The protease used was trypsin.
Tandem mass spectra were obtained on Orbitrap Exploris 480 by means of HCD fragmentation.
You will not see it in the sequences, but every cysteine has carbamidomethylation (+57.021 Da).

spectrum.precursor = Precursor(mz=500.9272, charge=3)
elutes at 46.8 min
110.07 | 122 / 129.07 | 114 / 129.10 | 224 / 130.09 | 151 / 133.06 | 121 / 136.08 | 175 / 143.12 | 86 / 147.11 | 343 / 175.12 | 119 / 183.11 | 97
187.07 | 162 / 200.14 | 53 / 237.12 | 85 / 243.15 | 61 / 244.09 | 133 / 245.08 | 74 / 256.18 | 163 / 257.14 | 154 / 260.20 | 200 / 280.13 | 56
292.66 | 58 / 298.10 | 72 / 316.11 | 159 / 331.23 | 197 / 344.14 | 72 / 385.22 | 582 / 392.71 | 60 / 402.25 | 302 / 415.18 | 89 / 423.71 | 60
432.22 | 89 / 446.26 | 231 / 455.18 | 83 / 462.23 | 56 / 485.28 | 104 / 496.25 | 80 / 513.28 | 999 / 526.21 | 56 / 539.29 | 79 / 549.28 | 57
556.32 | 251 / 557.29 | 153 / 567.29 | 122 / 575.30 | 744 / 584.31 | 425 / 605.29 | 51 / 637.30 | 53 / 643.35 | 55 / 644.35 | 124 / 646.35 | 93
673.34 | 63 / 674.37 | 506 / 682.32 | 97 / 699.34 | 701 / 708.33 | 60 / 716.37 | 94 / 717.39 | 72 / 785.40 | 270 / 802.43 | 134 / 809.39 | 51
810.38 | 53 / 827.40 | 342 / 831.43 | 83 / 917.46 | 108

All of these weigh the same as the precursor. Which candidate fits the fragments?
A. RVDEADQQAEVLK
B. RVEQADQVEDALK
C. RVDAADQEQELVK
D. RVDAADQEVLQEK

The answer is RVEQADQVEDALK, option B. In terms of matched b and y ions, the counts are 3 for A, 16 for B, 4 for C and 5 for D.

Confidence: firm
Identified fragments: 147.11 (y1); 260.20 (y2); 331.23 (y3); 446.26 (y4); 575.30 (y5); 674.37 (y6); 802.43 (y7); 917.46 (y8); 256.18 (b2); 385.22 (b3); 513.28 (b4); 257.14 (b4++); 584.31 (b5); 292.66 (b5++); 699.34 (b6); 827.40 (b7); 129.10 (y1-H2O); 130.09 (y1-NH3); 785.40 (y7-NH3); 392.71 (y7-H2O++); 496.25 (b4-NH3); 567.29 (b5-NH3); 682.32 (b6-NH3); 809.39 (b7-H2O); 810.38 (b7-NH3); 485.28 (a4); 556.32 (a5); 187.07 (int(AD)); 244.09 (int(DQ)); 245.08 (int(ED)); 298.10 (int(EDA-H2O)); 316.11 (int(EDA)); 344.14 (int(VED)); 415.18 (int(VEDA))